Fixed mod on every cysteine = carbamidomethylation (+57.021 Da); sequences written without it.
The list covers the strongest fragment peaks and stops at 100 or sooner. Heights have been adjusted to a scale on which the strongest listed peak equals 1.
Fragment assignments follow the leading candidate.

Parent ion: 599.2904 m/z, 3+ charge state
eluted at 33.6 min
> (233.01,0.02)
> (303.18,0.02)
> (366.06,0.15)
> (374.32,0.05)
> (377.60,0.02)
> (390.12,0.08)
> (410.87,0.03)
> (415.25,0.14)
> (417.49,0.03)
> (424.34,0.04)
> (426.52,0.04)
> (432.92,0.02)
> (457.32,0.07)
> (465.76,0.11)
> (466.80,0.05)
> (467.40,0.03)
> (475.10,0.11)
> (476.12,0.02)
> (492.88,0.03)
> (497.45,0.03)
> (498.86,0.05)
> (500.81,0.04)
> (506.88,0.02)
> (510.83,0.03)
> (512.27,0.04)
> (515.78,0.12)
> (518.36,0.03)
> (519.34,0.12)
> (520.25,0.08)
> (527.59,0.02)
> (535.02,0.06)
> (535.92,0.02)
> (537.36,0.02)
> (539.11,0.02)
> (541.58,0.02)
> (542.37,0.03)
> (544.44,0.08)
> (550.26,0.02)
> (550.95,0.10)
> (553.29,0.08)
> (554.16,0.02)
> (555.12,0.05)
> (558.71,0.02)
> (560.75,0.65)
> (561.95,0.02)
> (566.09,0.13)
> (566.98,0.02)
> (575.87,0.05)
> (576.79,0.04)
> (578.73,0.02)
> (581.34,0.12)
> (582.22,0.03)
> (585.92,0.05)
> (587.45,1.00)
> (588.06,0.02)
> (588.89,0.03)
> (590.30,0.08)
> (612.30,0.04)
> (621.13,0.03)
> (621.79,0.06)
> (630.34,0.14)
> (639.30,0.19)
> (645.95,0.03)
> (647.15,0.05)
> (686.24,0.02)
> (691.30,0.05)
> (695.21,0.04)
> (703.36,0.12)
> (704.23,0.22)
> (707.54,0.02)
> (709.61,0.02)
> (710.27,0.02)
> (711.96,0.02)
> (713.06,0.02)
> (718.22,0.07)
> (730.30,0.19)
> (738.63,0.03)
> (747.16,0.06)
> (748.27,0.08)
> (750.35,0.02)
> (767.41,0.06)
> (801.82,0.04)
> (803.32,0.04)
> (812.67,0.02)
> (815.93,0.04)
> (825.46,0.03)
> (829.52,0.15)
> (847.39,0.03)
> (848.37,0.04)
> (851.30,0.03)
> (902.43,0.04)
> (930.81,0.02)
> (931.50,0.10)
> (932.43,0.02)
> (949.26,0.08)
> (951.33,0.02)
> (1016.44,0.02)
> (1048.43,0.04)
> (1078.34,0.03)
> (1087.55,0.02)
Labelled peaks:
390.12	y3 +SQR
519.34	y4 +E
691.30	y6 +TA
748.27	y7 +G
847.39	y8 +V
848.37	b8
949.26	b9 +T
1048.43	b10 +V
639.30	b13(2+) +GTA
704.23	b14(2+) +E
730.30	y7-H2O
415.25	y8-H2O(2+)
465.76	y9-H2O(2+)
750.35	b8-H3PO4
851.30	b9-H3PO4
515.78	b10-H2O(2+)
630.34	b13-H2O(2+)
475.10	b9(2+) or y9(2+)
931.50	b9-H2O or y9-NH3
Rank 1: KASSPS[Phospho]PLTVGTAESQR
Confidence in the match: 0.80
Alternative assignments: KASS[Phospho]PSPLTVGTAESQR (prob. 0.15)
The peaks do not settle the modification site.
From protein: mRNA-decapping enzyme 1A (Dcp1a, Q91YD3) | Taxon: Mus musculus | Observed mass: 1794.849 Da

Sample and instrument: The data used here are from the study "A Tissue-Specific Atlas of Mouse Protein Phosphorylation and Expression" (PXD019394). The sample under study is from Mus musculus. The sample was digested using trypsin. These are CID spectra acquired on LTQ Orbitrap. MS2 resolution: low (0.5 m/z tolerance).